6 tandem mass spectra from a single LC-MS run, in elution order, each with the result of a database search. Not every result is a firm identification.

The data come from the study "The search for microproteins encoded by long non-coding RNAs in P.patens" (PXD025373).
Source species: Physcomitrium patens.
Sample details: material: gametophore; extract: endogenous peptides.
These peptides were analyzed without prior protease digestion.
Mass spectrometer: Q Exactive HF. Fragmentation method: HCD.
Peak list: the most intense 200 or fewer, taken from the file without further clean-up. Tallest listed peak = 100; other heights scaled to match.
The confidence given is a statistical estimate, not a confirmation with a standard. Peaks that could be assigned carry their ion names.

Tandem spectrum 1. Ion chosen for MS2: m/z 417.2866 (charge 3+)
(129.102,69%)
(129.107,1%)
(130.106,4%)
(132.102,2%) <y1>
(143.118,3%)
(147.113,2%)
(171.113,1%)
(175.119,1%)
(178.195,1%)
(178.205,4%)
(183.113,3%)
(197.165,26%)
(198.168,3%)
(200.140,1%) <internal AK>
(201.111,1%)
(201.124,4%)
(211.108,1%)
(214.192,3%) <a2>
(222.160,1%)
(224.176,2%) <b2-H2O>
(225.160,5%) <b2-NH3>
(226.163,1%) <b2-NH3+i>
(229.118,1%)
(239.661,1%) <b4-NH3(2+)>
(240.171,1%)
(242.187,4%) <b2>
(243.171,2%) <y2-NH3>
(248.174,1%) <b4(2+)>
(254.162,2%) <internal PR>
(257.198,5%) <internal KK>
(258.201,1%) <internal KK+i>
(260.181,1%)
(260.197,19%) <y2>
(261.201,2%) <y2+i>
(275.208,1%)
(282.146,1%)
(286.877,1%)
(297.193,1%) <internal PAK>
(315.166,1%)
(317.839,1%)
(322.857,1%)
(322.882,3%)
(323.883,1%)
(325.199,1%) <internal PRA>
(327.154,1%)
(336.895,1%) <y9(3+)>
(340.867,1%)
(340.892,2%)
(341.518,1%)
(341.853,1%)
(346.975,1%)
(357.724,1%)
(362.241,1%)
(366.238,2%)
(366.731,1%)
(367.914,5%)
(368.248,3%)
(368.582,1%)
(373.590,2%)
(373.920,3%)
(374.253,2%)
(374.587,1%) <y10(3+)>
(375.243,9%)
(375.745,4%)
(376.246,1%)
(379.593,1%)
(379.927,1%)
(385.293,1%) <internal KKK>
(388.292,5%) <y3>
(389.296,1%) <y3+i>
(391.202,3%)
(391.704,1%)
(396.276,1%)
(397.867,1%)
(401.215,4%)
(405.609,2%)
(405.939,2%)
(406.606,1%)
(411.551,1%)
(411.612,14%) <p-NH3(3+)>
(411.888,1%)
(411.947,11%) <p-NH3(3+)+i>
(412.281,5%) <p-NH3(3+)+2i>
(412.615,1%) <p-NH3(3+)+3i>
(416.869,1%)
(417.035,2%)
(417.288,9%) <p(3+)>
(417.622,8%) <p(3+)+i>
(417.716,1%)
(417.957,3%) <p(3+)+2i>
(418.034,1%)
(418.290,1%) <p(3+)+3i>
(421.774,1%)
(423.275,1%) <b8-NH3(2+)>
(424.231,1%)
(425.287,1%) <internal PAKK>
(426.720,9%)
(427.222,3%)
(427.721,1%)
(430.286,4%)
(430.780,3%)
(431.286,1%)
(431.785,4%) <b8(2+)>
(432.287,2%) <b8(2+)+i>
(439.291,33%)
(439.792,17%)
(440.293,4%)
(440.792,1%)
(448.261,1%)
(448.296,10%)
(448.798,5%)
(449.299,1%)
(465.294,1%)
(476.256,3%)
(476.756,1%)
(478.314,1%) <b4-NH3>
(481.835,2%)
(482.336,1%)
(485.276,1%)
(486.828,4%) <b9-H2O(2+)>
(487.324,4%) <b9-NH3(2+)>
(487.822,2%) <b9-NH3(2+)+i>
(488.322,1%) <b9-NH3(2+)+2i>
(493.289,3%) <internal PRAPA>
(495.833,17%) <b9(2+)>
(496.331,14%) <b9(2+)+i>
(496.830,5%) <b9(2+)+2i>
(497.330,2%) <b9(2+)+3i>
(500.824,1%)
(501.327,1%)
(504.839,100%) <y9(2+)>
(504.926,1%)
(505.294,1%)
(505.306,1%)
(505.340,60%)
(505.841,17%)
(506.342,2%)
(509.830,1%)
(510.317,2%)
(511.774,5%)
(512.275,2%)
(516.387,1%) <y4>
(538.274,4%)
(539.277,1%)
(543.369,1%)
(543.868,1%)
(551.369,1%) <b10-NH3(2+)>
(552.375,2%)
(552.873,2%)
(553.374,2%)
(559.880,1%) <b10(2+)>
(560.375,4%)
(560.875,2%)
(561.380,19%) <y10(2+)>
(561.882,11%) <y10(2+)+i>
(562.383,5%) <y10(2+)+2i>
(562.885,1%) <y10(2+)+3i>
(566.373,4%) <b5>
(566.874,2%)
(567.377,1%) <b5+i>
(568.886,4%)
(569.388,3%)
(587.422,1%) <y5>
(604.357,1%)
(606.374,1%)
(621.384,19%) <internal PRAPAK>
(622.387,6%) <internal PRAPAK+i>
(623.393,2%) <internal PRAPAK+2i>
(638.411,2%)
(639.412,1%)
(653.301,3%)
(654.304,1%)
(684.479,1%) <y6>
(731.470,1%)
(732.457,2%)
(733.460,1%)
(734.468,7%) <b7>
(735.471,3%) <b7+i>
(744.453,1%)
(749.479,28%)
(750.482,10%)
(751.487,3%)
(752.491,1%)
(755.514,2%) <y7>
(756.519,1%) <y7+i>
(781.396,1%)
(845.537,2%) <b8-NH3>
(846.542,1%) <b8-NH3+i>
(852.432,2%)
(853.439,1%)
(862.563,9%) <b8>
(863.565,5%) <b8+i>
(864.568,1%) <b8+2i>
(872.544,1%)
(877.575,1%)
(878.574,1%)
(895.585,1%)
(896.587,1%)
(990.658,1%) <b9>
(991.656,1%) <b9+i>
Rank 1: KIPRAPAKKKL
Confidence: 99%

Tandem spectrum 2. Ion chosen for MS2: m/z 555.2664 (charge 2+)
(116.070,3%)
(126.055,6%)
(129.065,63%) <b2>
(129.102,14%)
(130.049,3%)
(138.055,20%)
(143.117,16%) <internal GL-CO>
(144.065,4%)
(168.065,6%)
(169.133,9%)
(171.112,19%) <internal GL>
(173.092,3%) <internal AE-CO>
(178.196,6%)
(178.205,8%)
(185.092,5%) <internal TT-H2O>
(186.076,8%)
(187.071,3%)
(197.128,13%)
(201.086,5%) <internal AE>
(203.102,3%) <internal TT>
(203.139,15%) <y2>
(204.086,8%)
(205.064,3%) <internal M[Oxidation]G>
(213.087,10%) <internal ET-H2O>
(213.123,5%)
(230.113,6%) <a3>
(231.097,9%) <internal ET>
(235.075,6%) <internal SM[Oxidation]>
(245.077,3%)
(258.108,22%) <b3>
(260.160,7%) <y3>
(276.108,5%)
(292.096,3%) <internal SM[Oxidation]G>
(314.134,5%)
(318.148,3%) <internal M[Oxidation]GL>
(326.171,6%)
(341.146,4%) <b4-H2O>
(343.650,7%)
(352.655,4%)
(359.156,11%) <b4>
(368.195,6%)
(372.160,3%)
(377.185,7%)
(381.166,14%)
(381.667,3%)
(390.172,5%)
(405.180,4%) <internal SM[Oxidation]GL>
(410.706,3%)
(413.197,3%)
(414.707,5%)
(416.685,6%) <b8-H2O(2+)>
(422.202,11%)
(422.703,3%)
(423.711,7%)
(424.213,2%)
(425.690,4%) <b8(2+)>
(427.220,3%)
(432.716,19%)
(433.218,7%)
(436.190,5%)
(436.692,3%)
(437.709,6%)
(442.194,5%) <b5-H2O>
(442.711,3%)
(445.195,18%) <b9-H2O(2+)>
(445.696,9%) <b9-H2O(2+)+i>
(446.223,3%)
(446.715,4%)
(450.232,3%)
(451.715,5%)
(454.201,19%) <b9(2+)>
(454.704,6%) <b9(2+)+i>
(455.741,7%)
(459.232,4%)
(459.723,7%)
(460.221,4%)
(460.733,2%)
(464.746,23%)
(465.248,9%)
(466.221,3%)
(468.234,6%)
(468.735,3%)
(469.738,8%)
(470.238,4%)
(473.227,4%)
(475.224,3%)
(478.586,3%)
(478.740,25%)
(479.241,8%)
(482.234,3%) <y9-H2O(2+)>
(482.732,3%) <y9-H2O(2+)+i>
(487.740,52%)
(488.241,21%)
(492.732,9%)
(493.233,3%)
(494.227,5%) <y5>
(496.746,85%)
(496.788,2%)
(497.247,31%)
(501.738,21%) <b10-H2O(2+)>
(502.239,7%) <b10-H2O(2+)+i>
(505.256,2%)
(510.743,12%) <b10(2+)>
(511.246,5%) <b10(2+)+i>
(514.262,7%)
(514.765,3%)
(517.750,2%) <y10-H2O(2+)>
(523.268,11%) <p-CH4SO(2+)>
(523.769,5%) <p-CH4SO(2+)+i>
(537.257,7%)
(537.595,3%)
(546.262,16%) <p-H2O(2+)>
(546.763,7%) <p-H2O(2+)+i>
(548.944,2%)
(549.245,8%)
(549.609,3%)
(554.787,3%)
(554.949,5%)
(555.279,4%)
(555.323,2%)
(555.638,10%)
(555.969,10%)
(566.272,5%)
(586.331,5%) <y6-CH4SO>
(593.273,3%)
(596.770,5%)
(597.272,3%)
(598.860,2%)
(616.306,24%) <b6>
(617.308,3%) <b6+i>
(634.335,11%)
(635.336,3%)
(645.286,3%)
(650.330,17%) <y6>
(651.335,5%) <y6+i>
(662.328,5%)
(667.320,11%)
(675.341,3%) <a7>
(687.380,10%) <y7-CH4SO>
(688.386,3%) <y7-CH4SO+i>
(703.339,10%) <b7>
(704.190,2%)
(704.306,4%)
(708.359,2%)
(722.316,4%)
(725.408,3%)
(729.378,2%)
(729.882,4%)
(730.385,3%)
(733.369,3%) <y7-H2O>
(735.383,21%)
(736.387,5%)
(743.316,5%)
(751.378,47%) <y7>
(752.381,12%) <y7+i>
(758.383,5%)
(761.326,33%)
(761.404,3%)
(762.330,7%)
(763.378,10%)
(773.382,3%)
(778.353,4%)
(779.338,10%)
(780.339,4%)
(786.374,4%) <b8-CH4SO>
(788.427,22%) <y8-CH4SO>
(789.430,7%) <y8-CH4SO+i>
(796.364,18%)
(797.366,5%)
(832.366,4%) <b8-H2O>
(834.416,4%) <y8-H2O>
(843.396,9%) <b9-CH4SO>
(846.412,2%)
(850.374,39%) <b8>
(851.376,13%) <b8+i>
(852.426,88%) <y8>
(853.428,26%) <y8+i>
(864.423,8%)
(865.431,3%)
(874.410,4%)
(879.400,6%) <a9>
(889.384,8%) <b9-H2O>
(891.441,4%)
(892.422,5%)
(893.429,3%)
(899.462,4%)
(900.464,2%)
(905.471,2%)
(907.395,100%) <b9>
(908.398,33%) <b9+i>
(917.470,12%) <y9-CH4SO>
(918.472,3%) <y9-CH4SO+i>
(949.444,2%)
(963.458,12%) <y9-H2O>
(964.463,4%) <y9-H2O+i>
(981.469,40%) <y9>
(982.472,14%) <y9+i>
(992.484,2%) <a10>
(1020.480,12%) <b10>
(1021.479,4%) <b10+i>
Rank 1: GAETTRSM[Oxidation]GLA
Confidence: 99%

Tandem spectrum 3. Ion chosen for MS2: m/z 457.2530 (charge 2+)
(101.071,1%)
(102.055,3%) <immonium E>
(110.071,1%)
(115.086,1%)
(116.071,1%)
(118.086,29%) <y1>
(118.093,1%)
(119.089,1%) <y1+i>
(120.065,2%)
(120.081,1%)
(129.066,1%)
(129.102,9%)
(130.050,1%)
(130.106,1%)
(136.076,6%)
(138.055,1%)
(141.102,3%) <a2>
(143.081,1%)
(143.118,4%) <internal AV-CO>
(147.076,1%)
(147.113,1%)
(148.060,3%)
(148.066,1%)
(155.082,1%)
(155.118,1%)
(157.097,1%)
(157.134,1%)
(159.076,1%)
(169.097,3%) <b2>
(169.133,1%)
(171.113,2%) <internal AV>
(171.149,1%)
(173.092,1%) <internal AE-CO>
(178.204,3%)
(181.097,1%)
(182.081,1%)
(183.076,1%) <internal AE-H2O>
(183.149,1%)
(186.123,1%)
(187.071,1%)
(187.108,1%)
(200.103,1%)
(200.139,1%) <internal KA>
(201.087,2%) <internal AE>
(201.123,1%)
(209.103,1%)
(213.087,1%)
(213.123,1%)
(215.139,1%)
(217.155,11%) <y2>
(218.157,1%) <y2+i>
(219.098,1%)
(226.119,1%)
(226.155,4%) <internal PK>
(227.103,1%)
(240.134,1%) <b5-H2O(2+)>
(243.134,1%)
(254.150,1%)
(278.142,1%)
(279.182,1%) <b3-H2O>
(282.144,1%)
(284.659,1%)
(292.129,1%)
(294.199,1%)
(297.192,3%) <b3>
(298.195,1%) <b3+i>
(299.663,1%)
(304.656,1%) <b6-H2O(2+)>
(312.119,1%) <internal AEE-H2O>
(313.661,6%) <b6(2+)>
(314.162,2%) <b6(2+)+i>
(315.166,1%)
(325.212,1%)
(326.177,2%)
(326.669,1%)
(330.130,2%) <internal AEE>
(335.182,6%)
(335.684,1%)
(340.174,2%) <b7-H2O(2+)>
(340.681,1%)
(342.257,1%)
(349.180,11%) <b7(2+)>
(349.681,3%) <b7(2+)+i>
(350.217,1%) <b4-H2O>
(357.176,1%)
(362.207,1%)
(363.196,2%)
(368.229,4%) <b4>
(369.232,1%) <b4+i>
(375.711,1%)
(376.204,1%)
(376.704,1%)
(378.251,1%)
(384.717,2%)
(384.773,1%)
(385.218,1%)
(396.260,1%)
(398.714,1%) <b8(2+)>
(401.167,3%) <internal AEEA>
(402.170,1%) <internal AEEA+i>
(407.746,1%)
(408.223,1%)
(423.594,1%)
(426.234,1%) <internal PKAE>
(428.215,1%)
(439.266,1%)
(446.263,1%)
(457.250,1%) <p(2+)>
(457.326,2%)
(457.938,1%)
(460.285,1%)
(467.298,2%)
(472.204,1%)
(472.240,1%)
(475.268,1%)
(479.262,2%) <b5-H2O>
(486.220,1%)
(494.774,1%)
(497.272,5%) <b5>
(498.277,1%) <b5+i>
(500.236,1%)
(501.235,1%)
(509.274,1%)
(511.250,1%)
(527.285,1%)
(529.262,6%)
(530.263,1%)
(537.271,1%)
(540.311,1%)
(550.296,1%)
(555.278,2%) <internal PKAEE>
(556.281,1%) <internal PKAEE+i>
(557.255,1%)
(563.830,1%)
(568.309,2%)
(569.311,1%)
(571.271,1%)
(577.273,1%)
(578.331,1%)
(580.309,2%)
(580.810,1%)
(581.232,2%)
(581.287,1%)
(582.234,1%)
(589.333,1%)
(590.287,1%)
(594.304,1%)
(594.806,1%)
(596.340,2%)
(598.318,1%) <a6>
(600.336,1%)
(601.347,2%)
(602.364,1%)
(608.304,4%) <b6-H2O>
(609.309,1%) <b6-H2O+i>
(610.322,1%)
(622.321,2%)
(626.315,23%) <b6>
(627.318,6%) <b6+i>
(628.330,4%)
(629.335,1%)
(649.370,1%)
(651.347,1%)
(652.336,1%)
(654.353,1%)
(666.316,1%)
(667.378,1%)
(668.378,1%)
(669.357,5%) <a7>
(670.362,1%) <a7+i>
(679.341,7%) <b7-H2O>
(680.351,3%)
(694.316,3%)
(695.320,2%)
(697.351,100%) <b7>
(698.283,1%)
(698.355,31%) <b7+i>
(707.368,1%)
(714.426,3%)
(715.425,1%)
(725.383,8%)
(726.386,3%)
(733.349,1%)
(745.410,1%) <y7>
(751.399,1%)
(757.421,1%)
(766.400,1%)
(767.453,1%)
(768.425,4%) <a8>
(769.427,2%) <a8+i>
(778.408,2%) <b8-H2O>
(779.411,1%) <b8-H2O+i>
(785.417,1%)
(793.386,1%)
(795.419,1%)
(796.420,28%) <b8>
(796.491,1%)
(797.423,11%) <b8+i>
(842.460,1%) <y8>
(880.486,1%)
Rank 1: APKAEEAVV
Confidence: 95%

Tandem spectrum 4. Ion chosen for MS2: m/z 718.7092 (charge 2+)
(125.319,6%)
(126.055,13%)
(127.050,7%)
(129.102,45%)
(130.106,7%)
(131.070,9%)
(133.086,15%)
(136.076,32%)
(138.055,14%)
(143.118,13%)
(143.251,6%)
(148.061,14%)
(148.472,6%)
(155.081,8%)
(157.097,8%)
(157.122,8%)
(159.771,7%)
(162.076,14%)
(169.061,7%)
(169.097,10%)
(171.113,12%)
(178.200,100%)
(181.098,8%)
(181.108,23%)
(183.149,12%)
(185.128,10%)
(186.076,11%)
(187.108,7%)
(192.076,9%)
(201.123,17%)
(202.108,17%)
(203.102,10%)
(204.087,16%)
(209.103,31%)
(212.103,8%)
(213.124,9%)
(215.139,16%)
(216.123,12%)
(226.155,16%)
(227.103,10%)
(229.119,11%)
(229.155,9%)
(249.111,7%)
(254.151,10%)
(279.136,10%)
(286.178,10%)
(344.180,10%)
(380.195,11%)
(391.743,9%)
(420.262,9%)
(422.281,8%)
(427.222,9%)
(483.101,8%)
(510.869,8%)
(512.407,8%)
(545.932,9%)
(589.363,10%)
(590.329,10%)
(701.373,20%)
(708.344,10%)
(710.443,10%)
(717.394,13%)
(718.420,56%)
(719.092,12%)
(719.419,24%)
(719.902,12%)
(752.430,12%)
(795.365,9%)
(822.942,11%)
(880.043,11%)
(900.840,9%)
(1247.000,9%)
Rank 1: no reliable match

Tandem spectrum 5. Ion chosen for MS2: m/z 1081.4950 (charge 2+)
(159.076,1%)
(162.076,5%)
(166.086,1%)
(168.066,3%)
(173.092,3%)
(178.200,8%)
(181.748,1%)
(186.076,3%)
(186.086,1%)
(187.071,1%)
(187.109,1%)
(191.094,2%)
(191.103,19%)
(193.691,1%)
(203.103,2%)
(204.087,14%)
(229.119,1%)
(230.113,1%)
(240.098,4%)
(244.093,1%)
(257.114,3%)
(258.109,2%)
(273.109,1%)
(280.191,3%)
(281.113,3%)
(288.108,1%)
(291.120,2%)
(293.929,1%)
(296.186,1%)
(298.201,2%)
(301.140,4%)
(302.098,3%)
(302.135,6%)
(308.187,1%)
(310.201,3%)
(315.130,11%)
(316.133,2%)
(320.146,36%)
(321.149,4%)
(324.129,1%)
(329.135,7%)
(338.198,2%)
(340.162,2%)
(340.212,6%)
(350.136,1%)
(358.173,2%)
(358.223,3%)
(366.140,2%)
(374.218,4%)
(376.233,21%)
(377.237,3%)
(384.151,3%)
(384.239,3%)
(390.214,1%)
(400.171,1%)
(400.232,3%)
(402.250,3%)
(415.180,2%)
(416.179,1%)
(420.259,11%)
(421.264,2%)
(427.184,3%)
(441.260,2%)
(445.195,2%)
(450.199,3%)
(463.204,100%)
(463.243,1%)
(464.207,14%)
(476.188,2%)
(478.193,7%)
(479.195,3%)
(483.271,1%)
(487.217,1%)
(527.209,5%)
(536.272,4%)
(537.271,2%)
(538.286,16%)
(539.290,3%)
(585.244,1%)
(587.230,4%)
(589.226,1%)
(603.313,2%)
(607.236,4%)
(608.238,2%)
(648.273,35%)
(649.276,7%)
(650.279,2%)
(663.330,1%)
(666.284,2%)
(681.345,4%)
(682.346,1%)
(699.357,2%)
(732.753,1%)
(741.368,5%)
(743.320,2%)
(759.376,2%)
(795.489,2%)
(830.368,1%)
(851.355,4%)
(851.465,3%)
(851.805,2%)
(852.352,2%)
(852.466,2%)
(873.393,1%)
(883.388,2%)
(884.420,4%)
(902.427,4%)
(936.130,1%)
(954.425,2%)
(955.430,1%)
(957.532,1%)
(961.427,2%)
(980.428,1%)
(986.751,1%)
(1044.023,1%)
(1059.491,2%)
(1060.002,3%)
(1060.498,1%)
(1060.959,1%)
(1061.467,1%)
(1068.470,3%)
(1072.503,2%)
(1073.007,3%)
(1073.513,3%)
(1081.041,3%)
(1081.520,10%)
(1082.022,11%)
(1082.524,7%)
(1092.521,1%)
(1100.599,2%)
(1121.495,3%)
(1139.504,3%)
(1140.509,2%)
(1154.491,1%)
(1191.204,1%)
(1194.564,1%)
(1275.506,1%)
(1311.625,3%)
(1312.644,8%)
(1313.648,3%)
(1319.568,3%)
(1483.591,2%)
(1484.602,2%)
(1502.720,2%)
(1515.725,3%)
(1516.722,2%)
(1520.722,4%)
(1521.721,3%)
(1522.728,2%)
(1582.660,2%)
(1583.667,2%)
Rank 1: unknown

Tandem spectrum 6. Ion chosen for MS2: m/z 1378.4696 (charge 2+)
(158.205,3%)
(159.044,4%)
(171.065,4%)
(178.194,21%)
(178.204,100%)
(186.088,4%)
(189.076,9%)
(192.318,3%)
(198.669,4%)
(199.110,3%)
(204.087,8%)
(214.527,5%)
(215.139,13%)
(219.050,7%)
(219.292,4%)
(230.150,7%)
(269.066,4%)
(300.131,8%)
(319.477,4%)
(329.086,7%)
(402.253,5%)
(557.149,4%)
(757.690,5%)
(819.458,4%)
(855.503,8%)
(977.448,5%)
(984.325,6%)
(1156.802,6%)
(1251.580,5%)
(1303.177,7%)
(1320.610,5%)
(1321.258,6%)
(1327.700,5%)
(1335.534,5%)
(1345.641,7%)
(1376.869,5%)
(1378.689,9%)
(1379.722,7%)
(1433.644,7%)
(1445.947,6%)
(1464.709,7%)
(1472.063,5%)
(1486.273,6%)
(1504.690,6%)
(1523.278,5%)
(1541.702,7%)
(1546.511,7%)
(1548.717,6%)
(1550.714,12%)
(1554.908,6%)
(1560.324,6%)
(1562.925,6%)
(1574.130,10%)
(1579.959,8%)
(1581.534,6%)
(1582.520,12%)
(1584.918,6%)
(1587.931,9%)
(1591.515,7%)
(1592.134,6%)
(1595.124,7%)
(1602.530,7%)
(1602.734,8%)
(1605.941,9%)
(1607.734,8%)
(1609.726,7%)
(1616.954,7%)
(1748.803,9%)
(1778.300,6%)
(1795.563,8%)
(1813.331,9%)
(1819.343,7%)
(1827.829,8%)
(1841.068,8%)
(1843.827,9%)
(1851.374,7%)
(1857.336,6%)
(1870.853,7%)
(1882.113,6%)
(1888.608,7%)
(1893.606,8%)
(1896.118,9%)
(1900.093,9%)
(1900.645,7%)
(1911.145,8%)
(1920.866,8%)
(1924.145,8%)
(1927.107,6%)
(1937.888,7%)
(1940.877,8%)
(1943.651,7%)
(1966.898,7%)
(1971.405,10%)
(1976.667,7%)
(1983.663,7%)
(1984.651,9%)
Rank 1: none found